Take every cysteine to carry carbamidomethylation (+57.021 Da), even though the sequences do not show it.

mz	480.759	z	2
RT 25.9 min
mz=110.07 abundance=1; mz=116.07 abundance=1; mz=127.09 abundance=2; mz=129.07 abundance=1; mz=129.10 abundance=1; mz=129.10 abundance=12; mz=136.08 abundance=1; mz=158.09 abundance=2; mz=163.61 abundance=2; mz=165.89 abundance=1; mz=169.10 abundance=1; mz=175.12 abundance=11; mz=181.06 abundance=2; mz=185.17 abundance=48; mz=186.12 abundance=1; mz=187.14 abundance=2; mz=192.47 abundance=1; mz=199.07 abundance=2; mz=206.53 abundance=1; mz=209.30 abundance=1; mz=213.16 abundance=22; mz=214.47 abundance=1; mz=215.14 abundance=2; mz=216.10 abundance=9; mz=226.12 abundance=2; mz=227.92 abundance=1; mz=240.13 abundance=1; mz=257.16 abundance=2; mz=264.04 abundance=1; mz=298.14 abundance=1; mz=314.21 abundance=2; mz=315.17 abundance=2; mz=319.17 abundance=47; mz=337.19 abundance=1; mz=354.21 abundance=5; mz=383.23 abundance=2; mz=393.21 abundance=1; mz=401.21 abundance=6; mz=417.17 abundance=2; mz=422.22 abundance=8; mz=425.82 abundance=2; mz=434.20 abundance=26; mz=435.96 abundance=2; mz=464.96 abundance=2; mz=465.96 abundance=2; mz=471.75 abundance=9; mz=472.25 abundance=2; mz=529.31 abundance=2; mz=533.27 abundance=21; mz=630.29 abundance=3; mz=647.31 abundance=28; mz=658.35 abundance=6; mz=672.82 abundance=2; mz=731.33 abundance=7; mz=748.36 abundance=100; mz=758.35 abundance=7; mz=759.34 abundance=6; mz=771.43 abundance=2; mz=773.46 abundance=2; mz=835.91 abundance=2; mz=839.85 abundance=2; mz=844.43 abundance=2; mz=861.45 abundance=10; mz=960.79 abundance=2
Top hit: VLTNVDGSR - high
Mods: none; Molecular formula: C39H69N13O15; Intensity explained: 79%; Protein: DENN domain-containing protein 2D (DENND2D, Q9H6A0); Measured neutral mass: 959.503 Da; Order taken from the database: G7-S8
Explained peaks:
mz=110.07 abundance=1 id=none; mz=116.07 abundance=1 id=none; mz=127.09 abundance=2 id=none; mz=129.07 abundance=1 id=none; mz=129.10 abundance=1 id=none; mz=129.10 abundance=12 id=none; mz=136.08 abundance=1 id=none; mz=158.09 abundance=2 id=y1-NH3; mz=163.61 abundance=2 id=none; mz=165.89 abundance=1 id=none; mz=169.10 abundance=1 id=none; mz=175.12 abundance=11 id=y1; mz=181.06 abundance=2 id=none; mz=185.17 abundance=48 id=a2; mz=186.12 abundance=1 id=none; mz=187.14 abundance=2 id=int LT-CO; mz=192.47 abundance=1 id=none; mz=199.07 abundance=2 id=none; mz=206.53 abundance=1 id=none; mz=209.30 abundance=1 id=none; mz=213.16 abundance=22 id=b2; mz=214.47 abundance=1 id=none; mz=215.14 abundance=2 id=int LT; mz=216.10 abundance=9 id=int TN; mz=226.12 abundance=2 id=none; mz=227.92 abundance=1 id=none; mz=240.13 abundance=1 id=none; mz=257.16 abundance=2 id=none; mz=264.04 abundance=1 id=none; mz=298.14 abundance=1 id=none; mz=314.21 abundance=2 id=b3; mz=315.17 abundance=2 id=int TNV; mz=319.17 abundance=47 id=y3; mz=337.19 abundance=1 id=none; mz=354.21 abundance=5 id=none; mz=383.23 abundance=2 id=none; mz=393.21 abundance=1 id=none; mz=401.21 abundance=6 id=none; mz=417.17 abundance=2 id=y4-NH3; mz=422.22 abundance=8 id=y8-H2O(2+); mz=425.82 abundance=2 id=none; mz=434.20 abundance=26 id=y4; mz=435.96 abundance=2 id=none; mz=464.96 abundance=2 id=none; mz=465.96 abundance=2 id=none; mz=471.75 abundance=9 id=precursor-H2O(2+); mz=472.25 abundance=2 id=precursor-NH3(2+); mz=529.31 abundance=2 id=none; mz=533.27 abundance=21 id=y5; mz=630.29 abundance=3 id=y6-NH3; mz=647.31 abundance=28 id=y6; mz=658.35 abundance=6 id=none; mz=672.82 abundance=2 id=none; mz=731.33 abundance=7 id=y7-NH3; mz=748.36 abundance=100 id=y7; mz=758.35 abundance=7 id=none; mz=759.34 abundance=6 id=none; mz=771.43 abundance=2 id=none; mz=773.46 abundance=2 id=none; mz=835.91 abundance=2 id=none; mz=839.85 abundance=2 id=none; mz=844.43 abundance=2 id=none; mz=861.45 abundance=10 id=y8; mz=960.79 abundance=2 id=none

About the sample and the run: Material from Homo sapiens was analysed. Note that fragmentation was by HCD.